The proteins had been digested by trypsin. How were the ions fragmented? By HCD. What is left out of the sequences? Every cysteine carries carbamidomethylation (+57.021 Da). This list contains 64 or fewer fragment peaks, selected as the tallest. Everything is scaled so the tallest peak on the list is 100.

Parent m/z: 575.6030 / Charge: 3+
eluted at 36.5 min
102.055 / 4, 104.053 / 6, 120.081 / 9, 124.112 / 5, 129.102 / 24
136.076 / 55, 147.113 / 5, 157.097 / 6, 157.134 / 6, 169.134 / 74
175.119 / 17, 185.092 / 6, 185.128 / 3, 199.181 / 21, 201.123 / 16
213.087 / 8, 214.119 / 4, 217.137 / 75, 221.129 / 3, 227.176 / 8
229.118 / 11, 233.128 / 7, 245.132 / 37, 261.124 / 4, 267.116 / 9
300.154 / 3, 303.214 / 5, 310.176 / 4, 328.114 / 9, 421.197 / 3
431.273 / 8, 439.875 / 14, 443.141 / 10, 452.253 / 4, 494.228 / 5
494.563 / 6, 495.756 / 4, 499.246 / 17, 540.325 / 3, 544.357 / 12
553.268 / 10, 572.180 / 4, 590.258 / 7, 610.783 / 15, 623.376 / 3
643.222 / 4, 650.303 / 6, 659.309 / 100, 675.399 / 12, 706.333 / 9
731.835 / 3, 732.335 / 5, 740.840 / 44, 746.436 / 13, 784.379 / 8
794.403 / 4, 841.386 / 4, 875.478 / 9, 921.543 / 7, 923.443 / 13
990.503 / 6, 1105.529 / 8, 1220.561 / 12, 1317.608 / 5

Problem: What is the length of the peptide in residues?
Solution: Number of residues: 14.

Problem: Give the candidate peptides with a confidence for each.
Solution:
1. LMYPDDDEAMLQKR | firm, 99%

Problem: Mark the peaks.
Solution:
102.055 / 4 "E immonium", 104.053 / 6 "M immonium", 120.081 / 9 "unknown", 124.112 / 5 "unknown", 129.102 / 24 "unknown"
136.076 / 55 "Y immonium", 147.113 / 5 "unknown", 157.097 / 6 "unknown", 157.134 / 6 "unknown", 169.134 / 74 "unknown"
175.119 / 17 "y1", 185.092 / 6 "int PD-CO", 185.128 / 3 "unknown", 199.181 / 21 "unknown", 201.123 / 16 "unknown"
213.087 / 8 "int PD", 214.119 / 4 "unknown", 217.137 / 75 "a2", 221.129 / 3 "unknown", 227.176 / 8 "unknown"
229.118 / 11 "unknown", 233.128 / 7 "int YP-CO", 245.132 / 37 "b2", 261.124 / 4 "int YP", 267.116 / 9 "unknown"
300.154 / 3 "unknown", 303.214 / 5 "y2", 310.176 / 4 "unknown", 328.114 / 9 "int PDD", 421.197 / 3 "unknown"
431.273 / 8 "y3", 439.875 / 14 "y11 3+", 443.141 / 10 "int PDDD", 452.253 / 4 "unknown", 494.228 / 5 "y12 3+"
494.563 / 6 "y12 3+ isotope", 495.756 / 4 "y8 2+", 499.246 / 17 "unknown", 540.325 / 3 "unknown", 544.357 / 12 "y4"
553.268 / 10 "y9 2+", 572.180 / 4 "int PDDDE", 590.258 / 7 "unknown", 610.783 / 15 "y10 2+", 623.376 / 3 "unknown"
643.222 / 4 "int PDDDEA", 650.303 / 6 "y11-H2O 2+", 659.309 / 100 "y11 2+", 675.399 / 12 "y5", 706.333 / 9 "unknown"
731.835 / 3 "y12-H2O 2+", 732.335 / 5 "y12-NH3 2+", 740.840 / 44 "y12 2+", 746.436 / 13 "y6", 784.379 / 8 "unknown"
794.403 / 4 "unknown", 841.386 / 4 "unknown", 875.478 / 9 "y7", 921.543 / 7 "unknown", 923.443 / 13 "unknown"
990.503 / 6 "y8", 1105.529 / 8 "y9", 1220.561 / 12 "y10", 1317.608 / 5 "y11"